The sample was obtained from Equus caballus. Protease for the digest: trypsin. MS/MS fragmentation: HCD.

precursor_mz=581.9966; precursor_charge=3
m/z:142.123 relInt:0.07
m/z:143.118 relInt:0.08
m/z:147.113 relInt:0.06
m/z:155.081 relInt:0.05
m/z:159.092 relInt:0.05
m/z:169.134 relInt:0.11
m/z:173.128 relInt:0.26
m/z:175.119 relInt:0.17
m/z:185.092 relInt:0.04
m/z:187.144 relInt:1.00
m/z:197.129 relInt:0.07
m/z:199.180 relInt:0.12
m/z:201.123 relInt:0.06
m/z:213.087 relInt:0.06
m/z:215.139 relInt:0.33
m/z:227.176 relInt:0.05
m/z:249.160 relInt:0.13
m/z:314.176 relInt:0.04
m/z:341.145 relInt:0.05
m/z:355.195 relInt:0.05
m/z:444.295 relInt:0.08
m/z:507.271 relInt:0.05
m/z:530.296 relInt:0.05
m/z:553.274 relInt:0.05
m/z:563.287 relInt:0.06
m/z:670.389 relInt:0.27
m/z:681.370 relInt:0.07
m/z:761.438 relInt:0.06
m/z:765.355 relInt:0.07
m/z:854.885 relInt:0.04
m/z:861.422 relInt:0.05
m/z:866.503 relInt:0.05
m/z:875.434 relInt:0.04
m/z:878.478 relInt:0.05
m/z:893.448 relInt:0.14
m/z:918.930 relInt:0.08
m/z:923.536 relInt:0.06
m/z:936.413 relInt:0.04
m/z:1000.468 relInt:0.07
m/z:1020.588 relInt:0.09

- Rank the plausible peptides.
  * SLGKGSPPPGPVPEGVIR (99%)

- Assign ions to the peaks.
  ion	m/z
a2	173.13
y1	175.12
b2	201.12
b7++	314.18
y4	444.30
b6	530.30
y6	670.39
y8	866.50
b10	878.48
y9	923.54
y10	1020.59

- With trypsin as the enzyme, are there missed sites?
  The count is 1, after K4.